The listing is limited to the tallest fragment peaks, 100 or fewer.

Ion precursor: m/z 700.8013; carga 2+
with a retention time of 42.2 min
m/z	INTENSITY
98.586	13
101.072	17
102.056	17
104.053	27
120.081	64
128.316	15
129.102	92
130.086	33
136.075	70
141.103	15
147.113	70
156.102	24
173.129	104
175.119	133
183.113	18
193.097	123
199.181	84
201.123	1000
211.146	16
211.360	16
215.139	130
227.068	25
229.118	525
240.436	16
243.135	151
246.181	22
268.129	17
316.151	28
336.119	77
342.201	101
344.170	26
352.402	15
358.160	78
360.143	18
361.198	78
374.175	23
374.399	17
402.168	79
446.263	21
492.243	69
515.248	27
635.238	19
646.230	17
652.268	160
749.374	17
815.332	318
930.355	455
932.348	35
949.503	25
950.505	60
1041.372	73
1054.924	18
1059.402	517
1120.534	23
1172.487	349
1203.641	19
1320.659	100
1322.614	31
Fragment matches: y_1 175.119 | y_2 361.198 | y_3 492.243 | y_4 652.268 | y_5 815.332 | y_6 930.355 | y_7 1059.402 | y_8 1172.487 | b_2 229.118 | b_3 342.201 | y_2-17 344.170 | y_4-17 635.238 | a_2 201.123 | int(LE-28) 215.139 | int(LE) 243.135 | int(LED) 358.160 | imm E 102.056 | imm M 104.053 | imm Y 136.075
Best candidate: DILEDYC(+57.02)MWR
Posterior probability: 0.99
Modifications: carbamidomethylation on C7; Chemical formula: C61H89N15O19S2; Precursor mass error: -1.4 ppm; Matched intensity: 74%; Cleavages seen: 8 of 9

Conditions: Source species: Homo sapiens. Conditions of this sample: run type: fraction series; strain: Hep3B; material: cells; health: hepatocellular carcinoma; method: Q Exactive, data-dependent LC-MS/MS; fraction: fraction 4. The fragmentation method was HCD.